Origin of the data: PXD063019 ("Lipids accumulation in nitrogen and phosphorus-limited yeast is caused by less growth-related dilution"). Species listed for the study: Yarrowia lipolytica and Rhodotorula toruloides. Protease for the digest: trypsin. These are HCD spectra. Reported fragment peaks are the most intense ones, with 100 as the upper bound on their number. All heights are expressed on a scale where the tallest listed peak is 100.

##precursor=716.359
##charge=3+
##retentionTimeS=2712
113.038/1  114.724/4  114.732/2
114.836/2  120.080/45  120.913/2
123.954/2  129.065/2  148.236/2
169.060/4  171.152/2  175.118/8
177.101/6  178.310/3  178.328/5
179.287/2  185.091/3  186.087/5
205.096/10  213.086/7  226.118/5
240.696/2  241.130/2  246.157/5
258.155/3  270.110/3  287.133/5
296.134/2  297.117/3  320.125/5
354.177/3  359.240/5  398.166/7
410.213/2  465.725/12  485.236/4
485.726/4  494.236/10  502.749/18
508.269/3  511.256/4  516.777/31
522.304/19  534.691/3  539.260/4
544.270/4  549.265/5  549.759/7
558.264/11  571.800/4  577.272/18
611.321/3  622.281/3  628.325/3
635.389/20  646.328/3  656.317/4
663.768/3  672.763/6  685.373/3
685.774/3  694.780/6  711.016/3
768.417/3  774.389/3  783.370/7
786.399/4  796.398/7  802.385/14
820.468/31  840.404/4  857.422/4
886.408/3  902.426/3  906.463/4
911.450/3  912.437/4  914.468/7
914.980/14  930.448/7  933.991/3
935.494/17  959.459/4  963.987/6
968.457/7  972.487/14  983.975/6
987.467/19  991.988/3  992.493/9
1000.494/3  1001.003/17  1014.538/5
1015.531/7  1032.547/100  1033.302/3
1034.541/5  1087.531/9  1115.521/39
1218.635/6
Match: FGDTRPQQGQPDGQLYLAR
Estimated confidence: 99%
Theoretical neutral mass: 2146.0556 Da
Cleavages seen: 15 of 18
What each peak is: {"F immonium": 120.080, "y(1)": 175.118, "a(2)": 177.101, "int PD-CO": 185.091, "int QG": 186.087, "b(2)": 205.096, "int PD": 213.086, "int PQ": 226.118, "y(2)": 246.157, "int TR": 258.155, "int PDG": 270.110, "b(3)": 320.125, "int PQQ": 354.177, "y(3)": 359.240, "int GQPD": 398.166, "b(8)++": 465.725, "b(9)-H2O++": 485.236, "b(9)-NH3++": 485.726, "b(9)++": 494.236, "y(9)-NH3++": 508.269, "y(9)++": 516.777, "y(4)": 522.304, "int PQQGQ": 539.260, "b(10)-H2O++": 549.265, "b(10)++": 558.264, "y(10)-H2O++": 571.800, "b(5)": 577.272, "y(5)": 635.389, "b(6)-H2O": 656.317, "a(7)": 774.389, "b(7)": 802.385, "y(7)": 820.468, "b(16)-NH3++": 886.408, "b(8)-H2O": 912.437, "y(16)++": 914.468, "b(8)": 930.448, "y(8)": 935.494, "b(9)": 987.467, "y(18)-NH3++": 991.988, "y(18)++": 1000.494, "y(9)-H2O": 1014.538, "y(9)": 1032.547, "a(10)": 1087.531, "b(10)": 1115.521}